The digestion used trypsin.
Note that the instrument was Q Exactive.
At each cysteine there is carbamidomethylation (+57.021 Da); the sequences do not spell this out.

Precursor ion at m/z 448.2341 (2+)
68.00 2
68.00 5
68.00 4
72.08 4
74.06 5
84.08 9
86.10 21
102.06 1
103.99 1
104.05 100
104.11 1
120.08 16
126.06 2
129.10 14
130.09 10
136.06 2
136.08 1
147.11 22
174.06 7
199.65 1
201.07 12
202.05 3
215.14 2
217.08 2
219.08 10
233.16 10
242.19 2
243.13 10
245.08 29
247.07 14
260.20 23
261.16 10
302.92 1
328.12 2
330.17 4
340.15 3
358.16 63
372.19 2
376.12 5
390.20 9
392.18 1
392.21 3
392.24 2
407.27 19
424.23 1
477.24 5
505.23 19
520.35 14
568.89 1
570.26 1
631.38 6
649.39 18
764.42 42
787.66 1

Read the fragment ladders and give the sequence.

A neutral mass of 894.454 Da follows from the precursor at m/z 448.2341 with charge 2+.

Here is the y series, read from the C-terminus and starting from water plus a proton (19.018):
y1 147.11: +128.09 = K
y2 260.20: +113.09 = L/I
y3 407.27: +147.07 = F
y4 520.35: +113.08 = L/I
y5 649.39: +129.04 = E
y6 764.42: +115.03 = D
From the last y ion up to MH+: 131.04 = M

Starting from a proton (1.007), the b series reads from the N-terminus:
b2 247.07: +246.06 = possibly D + M (order not shown)
b3 376.12: +129.05 = E

The peptide comes out as MDELFIK, calculated mass 894.452 Da. The masses do not tell L from I, so that choice is not read from the ladders.

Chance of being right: 99%
Annotation:
84.08 Imm-K-NH3
86.10 Imm-L/I
102.06 Imm-E
104.05 Imm-M
120.08 Imm-F
129.10 y(1)-H2O
130.09 y(1)-NH3
147.11 y(1)
215.14 int EL-CO
217.08 int DE-CO
219.08 a(2)
233.16 int LF-CO
242.19 y(2)-H2O
243.13 int EL
245.08 int DE
247.07 b(2)
260.20 y(2)
261.16 int LF
340.15 int DEL-H2O
358.16 int DEL
372.19 int ELF-H2O
376.12 b(3)
390.20 int ELF
407.27 y(3)
505.23 int DELF
520.35 y(4)
631.38 y(5)-H2O
649.39 y(5)
764.42 y(6)